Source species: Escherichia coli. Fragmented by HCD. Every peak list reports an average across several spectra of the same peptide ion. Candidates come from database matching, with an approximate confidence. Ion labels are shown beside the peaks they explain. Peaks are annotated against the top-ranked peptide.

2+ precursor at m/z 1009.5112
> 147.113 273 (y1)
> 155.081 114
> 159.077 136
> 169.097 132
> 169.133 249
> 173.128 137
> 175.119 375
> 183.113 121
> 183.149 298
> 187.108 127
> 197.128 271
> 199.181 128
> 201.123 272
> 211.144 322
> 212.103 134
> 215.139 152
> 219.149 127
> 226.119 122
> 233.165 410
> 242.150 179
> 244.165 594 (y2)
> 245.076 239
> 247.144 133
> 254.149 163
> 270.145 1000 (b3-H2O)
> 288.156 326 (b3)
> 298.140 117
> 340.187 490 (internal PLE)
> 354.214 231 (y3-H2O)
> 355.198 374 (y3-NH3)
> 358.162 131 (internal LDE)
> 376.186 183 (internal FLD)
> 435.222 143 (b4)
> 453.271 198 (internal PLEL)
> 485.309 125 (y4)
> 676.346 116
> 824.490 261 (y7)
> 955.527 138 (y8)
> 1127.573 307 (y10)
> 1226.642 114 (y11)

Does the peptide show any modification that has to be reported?
Nope.

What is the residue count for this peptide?
Its length is 18 residues.

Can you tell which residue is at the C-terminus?
K (lysine).

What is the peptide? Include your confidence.
SSLFLDEVGDMPLELQPK - 0.99